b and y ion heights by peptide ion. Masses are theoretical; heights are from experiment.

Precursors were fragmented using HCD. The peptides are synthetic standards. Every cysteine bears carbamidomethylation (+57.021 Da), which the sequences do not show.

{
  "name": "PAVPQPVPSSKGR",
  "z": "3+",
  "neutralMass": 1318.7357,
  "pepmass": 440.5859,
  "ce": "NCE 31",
  "mz": [169.097,175.119,268.166,316.180,365.218,414.240,447.267,493.277,526.796,534.299,573.319,590.330,631.352,730.421,827.473],
  "RelativeIntensity": [170,30,130,120,30,20,20,550,40,60,60,10,1000,20,210],
  "label": ["b2","y1","b3","y6^2+","b4","y8^2+","y4","b5","y10^2+","y5","b12^2+","b6","y6","y7","y8"]
}

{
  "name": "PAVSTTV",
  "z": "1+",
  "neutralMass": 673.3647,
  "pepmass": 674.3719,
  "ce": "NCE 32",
  "mz": [169.097,219.134,268.166,320.182,355.198,407.214,456.245,506.282,557.293,577.319],
  "RelativeIntensity": [660,140,1000,60,530,120,340,130,280,30],
  "label": ["b2","y2","b3","y3","b4","y4","b5","y5","b6","y6"]
}

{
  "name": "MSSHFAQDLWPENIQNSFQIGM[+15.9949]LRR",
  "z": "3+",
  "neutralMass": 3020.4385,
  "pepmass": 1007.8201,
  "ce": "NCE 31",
  "mz": [175.119,324.684,443.171,590.239,619.327,661.276,683.356,739.898,772.335,789.335,796.920,861.441,904.362,909.968,1003.007,1017.446,1059.549,1117.063,1181.092,1203.525,1216.611,1290.145,1358.674],
  "RelativeIntensity": [522,87,1000,826,87,522,87,87,130,261,174,87,478,826,304,478,609,391,478,348,957,609,87],
  "label": ["y1","y5^2+","b4","b5","y10^2+","b6","y11^2+","y12^2+","b13^2+","b7","y13^2+","y14^2+","b8","y15^2+","y16^2+","b9","y17^2+","y18^2+","y19^2+","b10","y20^2+","y21^2+","y22^2+"]
}

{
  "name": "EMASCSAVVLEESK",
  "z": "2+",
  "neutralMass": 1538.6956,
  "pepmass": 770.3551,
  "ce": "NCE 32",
  "mz": [147.113,234.145,261.090,332.127,363.187,492.230,605.314,704.383,803.451,874.488,961.520,1121.551,1208.583,1279.620],
  "RelativeIntensity": [550,590,740,150,500,500,880,1000,530,590,810,560,830,740],
  "label": ["y1","y2","b2","b3","y3","y4","y5","y6","y7","y8","y9","y10","y11","y12"]
}

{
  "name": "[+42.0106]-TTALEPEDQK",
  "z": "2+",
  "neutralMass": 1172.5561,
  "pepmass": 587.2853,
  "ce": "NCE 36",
  "mz": [147.113,275.171,316.150,390.198,429.234,519.241,616.294,745.336,858.420,929.457],
  "RelativeIntensity": [520,260,620,220,80,60,1000,170,220,100],
  "label": ["y1","y2","b3","y3","b4","y4","y5","y6","y7","y8"]
}

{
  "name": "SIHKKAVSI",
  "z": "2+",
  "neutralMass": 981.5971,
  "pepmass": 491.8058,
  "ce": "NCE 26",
  "mz": [110.071,132.102,201.123,219.134,318.202,338.182,382.742,391.748,426.259,448.290,466.277,517.334,594.372,645.429,665.409,764.478,782.488,851.510],
  "RelativeIntensity": [40,40,80,250,20,150,210,1000,280,50,50,80,20,190,40,220,200,30],
  "label": ["imm(H)","y1","b2","y2","y3","b3","b7^2+","y7^2+","b8^2+","y8^2+","b4","y5","b5","y6","b6","b7","y7","b8"]
}

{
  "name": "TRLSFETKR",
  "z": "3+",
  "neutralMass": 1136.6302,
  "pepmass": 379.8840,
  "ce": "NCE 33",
  "mz": [175.119,186.124,202.634,258.156,303.174,303.214,371.240,404.262,458.272,533.304,605.341,680.373,734.383,767.405],
  "RelativeIntensity": [1000,30,140,330,90,310,160,800,940,540,380,70,120,30],
  "label": ["y1","b3^2+","y3^2+","b2","b5^2+","y2","b3","y3","b4","y4","b5","y5","b6","y6"]
}

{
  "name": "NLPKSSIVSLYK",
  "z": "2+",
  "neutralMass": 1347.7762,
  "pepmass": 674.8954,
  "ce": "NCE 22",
  "mz": [147.113,228.134,310.176,325.187,510.292,561.332,617.874,809.477,896.509,1024.604,1039.615,1121.656,1202.678],
  "RelativeIntensity": [30,130,50,10,20,1000,50,20,60,10,20,220,20],
  "label": ["y1","b2","y2","b3","y4","y10^2+","y11^2+","y7","y8","y9","b10","y10","b11"]
}

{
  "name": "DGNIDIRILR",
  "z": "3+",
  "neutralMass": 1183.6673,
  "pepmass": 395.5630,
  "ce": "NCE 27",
  "mz": [173.056,175.119,279.198,287.099,288.203,335.740,393.253,401.287,449.795,506.817,535.327],
  "RelativeIntensity": [70,40,70,50,20,1000,420,30,280,340,200],
  "label": ["b2","y1","y4^2+","b3","y2","y5^2+","y6^2+","y3","y7^2+","y8^2+","y9^2+"]
}